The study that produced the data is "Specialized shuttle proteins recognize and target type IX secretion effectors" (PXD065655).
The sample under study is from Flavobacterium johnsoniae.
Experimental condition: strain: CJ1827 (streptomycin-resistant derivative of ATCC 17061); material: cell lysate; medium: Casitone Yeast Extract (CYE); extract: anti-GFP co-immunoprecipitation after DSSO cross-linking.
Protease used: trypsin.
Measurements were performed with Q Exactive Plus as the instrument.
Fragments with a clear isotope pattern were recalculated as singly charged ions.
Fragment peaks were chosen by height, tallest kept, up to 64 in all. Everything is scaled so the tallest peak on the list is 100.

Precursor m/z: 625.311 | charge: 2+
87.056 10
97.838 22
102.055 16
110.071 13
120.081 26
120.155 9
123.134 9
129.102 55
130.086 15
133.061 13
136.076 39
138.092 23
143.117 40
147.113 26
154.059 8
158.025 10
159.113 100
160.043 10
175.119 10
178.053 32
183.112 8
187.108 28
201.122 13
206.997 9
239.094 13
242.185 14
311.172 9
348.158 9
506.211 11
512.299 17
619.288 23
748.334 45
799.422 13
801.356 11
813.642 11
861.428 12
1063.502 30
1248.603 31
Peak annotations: y1 = 147.113 | y4 = 506.211 | y5 = 619.288 | y6 = 748.334 | y7 = 861.428 | y9 = 1063.502 | b2 = 187.108 | y1-H2O = 129.102 | y1-NH3 = 130.086 | a2 = 159.113 | Imm-E = 102.055
Peptide call: SVTTIEIEDS[+27.9949]K (confidence 85%)
Mods: formylation on S10
Intensity explained: 46%
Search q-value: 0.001
Protein's organism: Flavobacterium johnsoniae
Measured neutral mass: 1248.607 Da